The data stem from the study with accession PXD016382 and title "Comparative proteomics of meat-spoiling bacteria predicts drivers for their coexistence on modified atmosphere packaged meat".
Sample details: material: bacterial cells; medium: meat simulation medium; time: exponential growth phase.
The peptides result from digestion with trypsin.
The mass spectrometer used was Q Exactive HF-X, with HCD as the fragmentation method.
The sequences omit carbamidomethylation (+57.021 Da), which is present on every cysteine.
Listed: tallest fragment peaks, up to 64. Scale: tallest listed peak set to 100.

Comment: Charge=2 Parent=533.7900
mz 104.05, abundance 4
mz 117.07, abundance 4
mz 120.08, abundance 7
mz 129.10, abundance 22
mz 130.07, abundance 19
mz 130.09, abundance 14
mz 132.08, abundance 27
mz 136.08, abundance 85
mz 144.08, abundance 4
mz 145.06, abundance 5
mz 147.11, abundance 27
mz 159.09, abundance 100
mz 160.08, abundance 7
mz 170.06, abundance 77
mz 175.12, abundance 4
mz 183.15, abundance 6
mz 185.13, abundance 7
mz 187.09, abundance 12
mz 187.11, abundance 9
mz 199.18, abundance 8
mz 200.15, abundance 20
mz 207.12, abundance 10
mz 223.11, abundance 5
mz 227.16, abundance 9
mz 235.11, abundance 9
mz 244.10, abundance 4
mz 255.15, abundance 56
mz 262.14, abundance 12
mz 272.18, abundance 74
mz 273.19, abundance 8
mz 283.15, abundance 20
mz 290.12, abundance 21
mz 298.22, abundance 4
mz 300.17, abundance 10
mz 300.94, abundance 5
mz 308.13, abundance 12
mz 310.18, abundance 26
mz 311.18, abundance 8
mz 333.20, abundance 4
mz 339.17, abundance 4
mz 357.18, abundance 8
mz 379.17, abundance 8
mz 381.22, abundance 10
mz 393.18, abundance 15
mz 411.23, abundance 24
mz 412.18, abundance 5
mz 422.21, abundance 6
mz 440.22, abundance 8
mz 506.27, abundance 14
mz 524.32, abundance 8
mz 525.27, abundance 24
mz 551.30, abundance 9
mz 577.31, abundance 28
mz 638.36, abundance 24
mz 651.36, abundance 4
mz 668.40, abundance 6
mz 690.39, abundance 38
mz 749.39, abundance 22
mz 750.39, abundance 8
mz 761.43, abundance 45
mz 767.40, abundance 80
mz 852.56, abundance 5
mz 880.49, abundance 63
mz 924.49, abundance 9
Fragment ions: y1 at 147.11 | y2 at 310.18 | y3 at 411.23 | y4 at 524.32 | y5 at 638.36 | y6 at 767.40 | y7 at 880.49 | b2 at 300.17 | y1-H2O at 129.10 | y1-NH3 at 130.09 | y6-H2O at 749.39 | a2 at 272.18 | parent-NH3^2 at 525.27 | internal EN at 244.10 | internal LEN-H2O at 339.17 | internal LEN at 357.18 | immonium Y at 136.08 | immonium W at 159.09
Call: WLENLTYK 0.99
Modifications: none | Formula: C51H75N11O14 | Error: +14.9 ppm | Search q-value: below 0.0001 | Protein match: DhaKLM operon coactivator DhaQ (CKN69_02455, A0A4R9CMS6) | Organism: Carnobacterium divergens | Precursor neutral mass: 1065.565 Da
Further peaks fit a co-eluting peptide: GSYALALMDK, charge 2, m/z 534.78; its peaks: b2 at 145.06 | y2 at 262.14 | b3 at 308.13 | b4 at 379.17 | y3 at 393.18 | y4 at 506.27 | y5 at 577.31 | y6 at 690.39 | y7 at 761.43 | y8 at 924.49